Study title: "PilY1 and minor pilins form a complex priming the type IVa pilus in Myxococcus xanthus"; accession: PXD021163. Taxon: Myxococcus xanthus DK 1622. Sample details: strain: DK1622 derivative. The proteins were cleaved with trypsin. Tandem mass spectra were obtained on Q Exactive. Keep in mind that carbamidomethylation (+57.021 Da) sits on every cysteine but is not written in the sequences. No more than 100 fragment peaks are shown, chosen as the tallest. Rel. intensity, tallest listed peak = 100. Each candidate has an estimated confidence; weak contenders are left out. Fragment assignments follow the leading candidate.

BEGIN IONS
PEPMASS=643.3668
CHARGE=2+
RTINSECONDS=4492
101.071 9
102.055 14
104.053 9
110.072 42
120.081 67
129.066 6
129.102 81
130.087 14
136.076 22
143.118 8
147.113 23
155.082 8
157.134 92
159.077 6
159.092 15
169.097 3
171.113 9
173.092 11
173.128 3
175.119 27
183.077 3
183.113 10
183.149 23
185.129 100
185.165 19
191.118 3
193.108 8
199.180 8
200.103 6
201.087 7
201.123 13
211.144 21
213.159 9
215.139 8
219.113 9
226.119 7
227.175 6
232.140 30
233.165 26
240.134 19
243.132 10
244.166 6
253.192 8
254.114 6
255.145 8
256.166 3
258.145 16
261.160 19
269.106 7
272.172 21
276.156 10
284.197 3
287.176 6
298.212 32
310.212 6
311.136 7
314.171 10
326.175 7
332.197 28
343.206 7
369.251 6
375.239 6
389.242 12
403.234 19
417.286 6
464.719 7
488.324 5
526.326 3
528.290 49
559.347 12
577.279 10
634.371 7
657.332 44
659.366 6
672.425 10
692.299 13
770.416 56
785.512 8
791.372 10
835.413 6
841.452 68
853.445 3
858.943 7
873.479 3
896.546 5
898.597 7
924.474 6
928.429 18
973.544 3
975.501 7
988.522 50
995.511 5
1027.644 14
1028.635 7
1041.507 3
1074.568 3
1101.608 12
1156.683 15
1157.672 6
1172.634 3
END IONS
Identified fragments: 175.119: y1 +R, 272.172: y2 +P, 343.206: y3 +A, 528.290: y5 +GQ, 657.332: y6 +E, 770.416: y7 +L, 841.452: y8 +A, 988.522: y9 +F, 1101.608: y10 +L, 1172.634: y11 +A, 185.129: b2 +LA, 298.212: b3 +L, 255.145: y2-NH3, 157.134: a2, 169.097: int. AP, 191.118: int. FA-CO, 200.103: int. QA, 215.139: int. LE-CO, 219.113: int. FA, 233.165: int. LF-CO, 243.132: int. LE, 261.160: int. LF, 332.197: int. ALF, 403.234: int. ALFA, 101.071: immonium Q, 102.055: immonium E, 120.081: immonium F
Best candidate: LALFALEGQAPR
Probability: 99%
Elemental formula: C59H96N16O16; Calculated monoisotopic mass: 1284.7190 Da; Error: +0.0 ppm; Matched intensity: 51%; Bonds covered: 10 of 11; Organism: Myxococcus xanthus; Observed mass: 1284.719 Da
Probable co-eluting peptide: AIEAAGADWIHVDVMDGR, charge 3, m/z 642.65; its peaks: 232.140: y2, 314.171: b3, 577.279: y5, 692.299: y6, 791.372: y7, 928.429: y8